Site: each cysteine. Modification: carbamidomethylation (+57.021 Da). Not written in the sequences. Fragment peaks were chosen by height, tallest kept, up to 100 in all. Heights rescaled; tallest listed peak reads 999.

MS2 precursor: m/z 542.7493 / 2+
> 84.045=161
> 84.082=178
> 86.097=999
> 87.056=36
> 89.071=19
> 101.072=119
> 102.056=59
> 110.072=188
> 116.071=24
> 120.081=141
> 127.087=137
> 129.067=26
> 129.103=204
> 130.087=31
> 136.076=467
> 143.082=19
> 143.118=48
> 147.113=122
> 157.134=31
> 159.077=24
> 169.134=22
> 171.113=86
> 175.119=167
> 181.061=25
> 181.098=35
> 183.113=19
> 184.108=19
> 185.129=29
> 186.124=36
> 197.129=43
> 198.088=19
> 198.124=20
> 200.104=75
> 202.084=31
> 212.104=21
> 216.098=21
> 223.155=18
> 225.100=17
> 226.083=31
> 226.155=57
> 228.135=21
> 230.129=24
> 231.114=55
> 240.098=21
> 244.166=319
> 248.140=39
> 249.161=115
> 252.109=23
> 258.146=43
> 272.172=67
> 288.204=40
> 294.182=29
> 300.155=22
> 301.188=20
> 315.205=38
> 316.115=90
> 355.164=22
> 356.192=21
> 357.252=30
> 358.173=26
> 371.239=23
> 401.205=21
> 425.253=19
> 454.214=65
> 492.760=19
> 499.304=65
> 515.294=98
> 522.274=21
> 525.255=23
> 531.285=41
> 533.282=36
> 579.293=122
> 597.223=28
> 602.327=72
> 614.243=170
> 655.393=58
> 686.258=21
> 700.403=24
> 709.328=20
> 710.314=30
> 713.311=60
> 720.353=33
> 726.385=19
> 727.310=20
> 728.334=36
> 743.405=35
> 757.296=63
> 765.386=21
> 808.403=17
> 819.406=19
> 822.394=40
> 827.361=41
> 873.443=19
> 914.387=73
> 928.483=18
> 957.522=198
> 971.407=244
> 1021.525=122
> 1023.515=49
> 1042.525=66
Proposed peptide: IGSNVCCFK
Assignment confidence: firm, 99%
Runners-up: -
PTMs: only the fixed ones
Elemental formula: C45H73N13O14S2
Theoretical neutral mass: 1083.4841 Da
Precursor error: -0.1 ppm
Backbone bonds with an ion: 8 of 8
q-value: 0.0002
Protein's organism: Enterobacter cloacae
Neutral mass: 1083.484 Da
Stretches of unproven order: none
Interpreted peaks: 147.113 (y1); 294.182 (y2); 454.214 (y3); 614.243 (y4); 713.311 (y5); 827.361 (y6); 914.387 (y7); 971.407 (y8); 171.113 (b2); 258.146 (b3); 129.103 (y1-H2O); 130.087 (y1-NH3); 355.164 (b4-NH3); 143.118 (a2); 358.173 (GSNV internal); 84.082 (immonium K-NH3); 86.097 (immonium L/I); 87.056 (immonium N); 120.081 (immonium F)

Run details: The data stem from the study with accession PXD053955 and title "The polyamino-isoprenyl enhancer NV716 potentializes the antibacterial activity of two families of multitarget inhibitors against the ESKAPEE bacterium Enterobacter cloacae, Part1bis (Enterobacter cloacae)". The sample material stems from Enterobacter cloacae. The sample: strain: ATCC 23355; material: cell lysate; extract: streptavidin enrichment of click-labelled proteins. Protein digestion was performed with trypsin. Recorded on Q Exactive Plus. Fragment peaks have been charge-reduced to 1+ wherever their charge could be determined.